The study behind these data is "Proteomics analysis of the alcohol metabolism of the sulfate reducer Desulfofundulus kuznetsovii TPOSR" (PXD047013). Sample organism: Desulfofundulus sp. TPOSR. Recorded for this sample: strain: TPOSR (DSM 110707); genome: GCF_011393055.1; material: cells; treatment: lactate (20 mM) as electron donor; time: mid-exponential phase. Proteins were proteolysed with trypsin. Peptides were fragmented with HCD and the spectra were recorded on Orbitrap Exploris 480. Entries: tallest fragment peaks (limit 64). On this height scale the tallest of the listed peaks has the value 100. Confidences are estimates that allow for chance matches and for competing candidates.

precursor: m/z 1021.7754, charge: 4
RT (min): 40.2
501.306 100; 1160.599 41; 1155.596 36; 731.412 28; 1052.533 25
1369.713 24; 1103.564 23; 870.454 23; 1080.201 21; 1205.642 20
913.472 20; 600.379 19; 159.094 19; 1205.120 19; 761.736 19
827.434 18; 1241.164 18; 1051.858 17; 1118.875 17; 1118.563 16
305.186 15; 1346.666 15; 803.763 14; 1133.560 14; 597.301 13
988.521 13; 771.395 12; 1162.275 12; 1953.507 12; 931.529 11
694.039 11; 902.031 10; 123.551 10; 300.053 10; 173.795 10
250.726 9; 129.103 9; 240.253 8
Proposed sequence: IDRPDANPDRVKQQLTEYGLVAEEWGGDTVMVPVSAK
Confidence in the match: 90%
Also possible: -
Mods: none | Elemental formula: C178H283N49O59S | Monoisotopic mass: 4083.0371 Da | Error: +8.6 ppm | Explained intensity: 66% | Cleavages seen: 13 of 36 | Protein match: Translation initiation factor IF-2 (infB, A0A1M6B4N7) | Position in protein: 460-496 | Measured neutral mass: 4083.072 Da | Residues the ladder does not order: I1-D5, A6-L20, G27-D28, T29-V30, P33-V34, S35-K37
Peak identities: y1-H2O = 129.103, immonium W = 159.094, y3 = 305.186, y5 = 501.306, b5 = 597.301, y6 = 600.379, y7 = 731.412, b21 3+ = 803.763, b22 3+ = 827.434, b23 3+ = 870.454, b24 3+ = 913.472, y9 = 931.529, b28 3+ = 1051.858, y11 = 1103.564, b30 3+ = 1118.563, b20 2+ = 1155.596, y12 = 1160.599, b21 2+ = 1205.120, y13 = 1346.666, b24 2+ = 1369.713